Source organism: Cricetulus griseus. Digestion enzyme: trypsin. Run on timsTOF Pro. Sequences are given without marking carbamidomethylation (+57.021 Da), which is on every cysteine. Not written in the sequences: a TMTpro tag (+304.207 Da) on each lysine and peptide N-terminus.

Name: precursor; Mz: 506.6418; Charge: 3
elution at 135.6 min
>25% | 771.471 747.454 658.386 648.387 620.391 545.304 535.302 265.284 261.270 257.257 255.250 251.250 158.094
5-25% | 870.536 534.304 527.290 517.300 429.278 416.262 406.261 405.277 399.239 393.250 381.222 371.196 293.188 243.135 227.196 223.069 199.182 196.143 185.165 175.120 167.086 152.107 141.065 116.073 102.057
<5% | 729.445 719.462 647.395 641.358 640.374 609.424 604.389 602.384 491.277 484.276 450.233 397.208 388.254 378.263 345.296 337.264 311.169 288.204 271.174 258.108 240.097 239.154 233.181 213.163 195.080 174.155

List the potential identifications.
1. TELVLLEQIR: very strong

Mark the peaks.
158.094	y1-NH3
175.120	y1
240.097	int. EQ-H2O
243.135	int. EL
258.108	int. EQ
271.174	y2-NH3
288.204	y2
378.263	a1
399.239	y3-NH3
406.261	b1
416.262	y3
484.276	int. LLEQ
517.300	b2-H2O
527.290	y4-H2O
535.302	b2
545.304	y4
620.391	a3
640.374	y5-H2O
641.358	y5-NH3
648.387	b3
658.386	y5
719.462	a4
729.445	b4-H2O
747.454	b4
771.471	y6
870.536	y7

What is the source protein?
Protein AHNAK2 isoform X2 (Ahnak2, A0A9J7FZR3), residues 6201 to 6210; number of other genes with the same peptide: 3.

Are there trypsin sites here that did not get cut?
None were missed.